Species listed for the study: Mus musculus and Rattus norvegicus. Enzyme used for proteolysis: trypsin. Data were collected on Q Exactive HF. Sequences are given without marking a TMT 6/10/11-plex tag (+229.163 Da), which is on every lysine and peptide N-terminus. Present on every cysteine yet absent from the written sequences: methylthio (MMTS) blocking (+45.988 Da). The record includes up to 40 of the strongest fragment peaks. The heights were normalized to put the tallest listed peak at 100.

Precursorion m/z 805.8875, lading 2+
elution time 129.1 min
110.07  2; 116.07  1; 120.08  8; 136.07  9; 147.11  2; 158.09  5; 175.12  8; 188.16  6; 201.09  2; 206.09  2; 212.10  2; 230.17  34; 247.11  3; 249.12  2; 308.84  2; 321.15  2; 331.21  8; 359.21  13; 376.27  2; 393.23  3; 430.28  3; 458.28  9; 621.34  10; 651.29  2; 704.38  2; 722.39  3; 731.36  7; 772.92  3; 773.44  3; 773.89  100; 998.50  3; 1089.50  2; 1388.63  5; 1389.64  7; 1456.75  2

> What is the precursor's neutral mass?
Applying (m/z − 1.00728) × 2 yields 1609.760 Da.

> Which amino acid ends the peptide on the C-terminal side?
Arginine [R].

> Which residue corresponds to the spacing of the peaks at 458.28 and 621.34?
Measured gap 163.06 versus residue mass 163.06: a match to tyrosine (Y).

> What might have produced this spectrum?
EVYTFEM(ox)QYR (99%)

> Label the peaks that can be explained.
y1 = 175.12, b1 = 359.21, b2 = 458.28, b3 = 621.34, b4 = 722.39, b6 = 998.50, y1-NH3 = 158.09, y2-NH3 = 321.15, y8-CH4SO = 1089.50, b4-H2O = 704.38, a1 = 331.21, a2 = 430.28, prec-CH4SO^2 = 773.89, imm F = 120.08, imm Y = 136.07, tag ion = 230.17

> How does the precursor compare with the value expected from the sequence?
Calc. m/z 805.8897, error -2.8 ppm.

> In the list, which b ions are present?
b1, b2, b3, b4 and b6.

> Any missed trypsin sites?
There are none.